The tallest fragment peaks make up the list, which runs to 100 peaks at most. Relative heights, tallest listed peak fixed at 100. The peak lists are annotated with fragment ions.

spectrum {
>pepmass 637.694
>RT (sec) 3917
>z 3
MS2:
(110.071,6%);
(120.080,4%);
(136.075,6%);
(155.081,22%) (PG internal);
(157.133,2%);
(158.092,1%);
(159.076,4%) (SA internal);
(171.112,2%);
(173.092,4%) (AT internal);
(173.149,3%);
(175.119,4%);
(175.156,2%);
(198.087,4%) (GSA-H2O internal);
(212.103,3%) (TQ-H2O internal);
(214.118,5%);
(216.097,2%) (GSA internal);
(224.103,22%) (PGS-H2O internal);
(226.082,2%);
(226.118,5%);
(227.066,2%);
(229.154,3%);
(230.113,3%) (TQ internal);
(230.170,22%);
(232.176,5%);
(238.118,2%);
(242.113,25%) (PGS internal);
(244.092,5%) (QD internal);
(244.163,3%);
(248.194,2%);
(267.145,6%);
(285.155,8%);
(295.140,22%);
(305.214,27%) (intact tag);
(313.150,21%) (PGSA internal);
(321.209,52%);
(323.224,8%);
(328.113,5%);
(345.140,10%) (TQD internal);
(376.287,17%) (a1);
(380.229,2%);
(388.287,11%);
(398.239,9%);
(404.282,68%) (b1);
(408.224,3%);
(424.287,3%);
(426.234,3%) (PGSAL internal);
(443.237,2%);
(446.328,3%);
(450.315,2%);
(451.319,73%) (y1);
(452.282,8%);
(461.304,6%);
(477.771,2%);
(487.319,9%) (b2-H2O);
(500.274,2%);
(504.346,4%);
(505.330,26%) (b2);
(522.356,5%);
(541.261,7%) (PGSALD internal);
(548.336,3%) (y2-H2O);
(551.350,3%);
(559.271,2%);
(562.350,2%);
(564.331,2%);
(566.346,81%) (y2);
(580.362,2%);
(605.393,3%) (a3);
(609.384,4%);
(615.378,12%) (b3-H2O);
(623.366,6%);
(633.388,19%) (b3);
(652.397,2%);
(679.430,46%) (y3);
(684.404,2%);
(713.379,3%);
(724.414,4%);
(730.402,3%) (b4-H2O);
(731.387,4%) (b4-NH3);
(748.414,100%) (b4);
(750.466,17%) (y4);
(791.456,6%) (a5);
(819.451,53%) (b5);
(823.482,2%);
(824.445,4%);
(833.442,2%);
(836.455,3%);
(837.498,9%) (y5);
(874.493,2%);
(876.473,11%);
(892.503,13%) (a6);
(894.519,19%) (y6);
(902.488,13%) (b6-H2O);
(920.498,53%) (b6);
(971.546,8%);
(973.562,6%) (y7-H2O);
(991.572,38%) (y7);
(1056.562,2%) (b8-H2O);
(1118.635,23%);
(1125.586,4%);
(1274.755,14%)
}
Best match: (+304.21)-VTQDATPGSALDK(+304.21)
Confidence: 0.99
PTMs: a TMTpro tag on the N-terminus and a TMTpro tag on K13; Calculated monoisotopic mass: 1910.0606 Da; Source protein: Hydroxymethylglutaryl-CoA synthase, cytoplasmic (Hmgcs1, Q8JZK9); Position in protein: 388-400; Species: Mus musculus; Observed mass: 1910.060 Da

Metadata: The biological source of the sample is Mus musculus. Experimental condition: material: chondrocytes; extract: total protein (unenriched); fraction: 12. Enzymatic digestion was performed using trypsin. MS used: Orbitrap Fusion Lumos.